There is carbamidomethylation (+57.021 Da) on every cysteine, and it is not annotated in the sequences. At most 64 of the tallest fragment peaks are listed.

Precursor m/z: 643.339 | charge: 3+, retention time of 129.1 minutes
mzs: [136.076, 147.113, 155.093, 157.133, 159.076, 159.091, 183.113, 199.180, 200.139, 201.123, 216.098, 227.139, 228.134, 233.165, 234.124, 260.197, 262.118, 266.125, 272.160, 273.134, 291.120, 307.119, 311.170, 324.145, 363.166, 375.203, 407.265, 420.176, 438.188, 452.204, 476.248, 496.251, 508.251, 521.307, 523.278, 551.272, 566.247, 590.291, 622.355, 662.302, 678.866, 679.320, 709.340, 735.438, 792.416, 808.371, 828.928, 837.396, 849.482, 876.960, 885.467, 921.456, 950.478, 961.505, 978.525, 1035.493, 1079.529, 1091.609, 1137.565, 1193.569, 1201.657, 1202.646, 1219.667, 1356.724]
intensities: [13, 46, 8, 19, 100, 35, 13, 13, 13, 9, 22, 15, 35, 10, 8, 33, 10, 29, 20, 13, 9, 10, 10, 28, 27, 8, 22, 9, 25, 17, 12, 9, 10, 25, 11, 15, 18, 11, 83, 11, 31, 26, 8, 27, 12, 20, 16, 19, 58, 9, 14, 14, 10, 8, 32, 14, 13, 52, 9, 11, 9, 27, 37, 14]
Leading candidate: SALNWHQLENLTNFIK, probability 99%
PTMs: none
Share of listed intensity explained: 78%
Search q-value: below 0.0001
Species: Dicentrarchus labrax
Residues whose order the peaks leave open: S1-A2, N4-W5
Fragment matches:
m/z 147.11: y1+
m/z 159.08: b2+
m/z 159.09: W immonium
m/z 200.14: LN-CO internal
m/z 216.10: TN internal
m/z 228.13: LN internal
m/z 234.12: NF-CO internal
m/z 260.20: y2+
m/z 262.12: NF internal
m/z 266.13: HQ internal
m/z 272.16: b3+
m/z 324.15: WH internal
m/z 363.17: TNF internal
m/z 375.20: NFI internal
m/z 407.27: y3+
m/z 438.19: NWH internal
m/z 452.20: WHQ internal
m/z 476.25: LTNF internal
m/z 508.25: HQLE internal
m/z 521.31: y4+
m/z 551.27: LNWH internal
m/z 566.25: NWHQ internal
m/z 622.36: y5+
m/z 678.87: y11++
m/z 709.34: b6+
m/z 735.44: y6+
m/z 828.93: y13++
m/z 837.40: b7+
m/z 849.48: y7+
m/z 876.96: y14-NH3++
m/z 885.47: y14++
m/z 950.48: b8+
m/z 961.51: y8-NH3+
m/z 978.53: y8+
m/z 1079.53: b9+
m/z 1091.61: y9+
m/z 1193.57: b10+
m/z 1201.66: y10-H2O+
m/z 1202.65: y10-NH3+
m/z 1219.67: y10+
m/z 1356.72: y11+

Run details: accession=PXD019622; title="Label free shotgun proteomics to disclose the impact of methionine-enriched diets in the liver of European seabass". Taxon: Dicentrarchus labrax. Recorded for this sample: material: liver; time: 85 days of feeding. Cleavage enzyme: trypsin. The measurements were made on Q Exactive.